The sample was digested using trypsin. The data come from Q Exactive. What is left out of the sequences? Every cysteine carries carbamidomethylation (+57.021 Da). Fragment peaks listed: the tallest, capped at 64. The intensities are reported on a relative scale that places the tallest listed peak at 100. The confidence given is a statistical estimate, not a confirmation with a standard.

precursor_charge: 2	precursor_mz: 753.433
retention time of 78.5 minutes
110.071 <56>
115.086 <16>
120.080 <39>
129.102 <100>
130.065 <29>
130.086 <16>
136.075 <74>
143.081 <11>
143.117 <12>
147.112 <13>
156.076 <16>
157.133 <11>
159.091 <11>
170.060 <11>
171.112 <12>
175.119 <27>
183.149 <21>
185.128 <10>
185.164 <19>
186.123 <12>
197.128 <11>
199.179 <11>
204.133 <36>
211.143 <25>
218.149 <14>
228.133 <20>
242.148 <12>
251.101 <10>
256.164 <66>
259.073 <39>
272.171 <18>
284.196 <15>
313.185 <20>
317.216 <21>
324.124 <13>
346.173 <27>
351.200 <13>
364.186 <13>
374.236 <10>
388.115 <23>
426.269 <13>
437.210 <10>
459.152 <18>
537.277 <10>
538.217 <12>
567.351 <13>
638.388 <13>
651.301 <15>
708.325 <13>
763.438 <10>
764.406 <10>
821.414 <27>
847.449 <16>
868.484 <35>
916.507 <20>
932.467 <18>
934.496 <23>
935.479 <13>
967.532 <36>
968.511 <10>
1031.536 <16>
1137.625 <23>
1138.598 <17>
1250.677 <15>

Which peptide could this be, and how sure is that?
AAILGIDVDAHLIGK, firm, 99%

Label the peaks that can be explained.
imm. H	110.071
a2	115.086
y1-18	129.102
y1-17	130.086
b2	143.081
y1	147.112
y2-18	186.123
y2	204.133
b3	256.164
int ILG	284.196
y3	317.216
b5	426.269
int DAHL	437.210
y5	567.351
y6	638.388
b9	868.484
y11	1137.625

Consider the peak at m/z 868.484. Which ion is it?
m/z 868.484 is b9: the first 9 residues (AAILGIDVD), charge 1+.

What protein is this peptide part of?
Trigger factor (tig, A0A0K2G6S9), residues 202 to 216.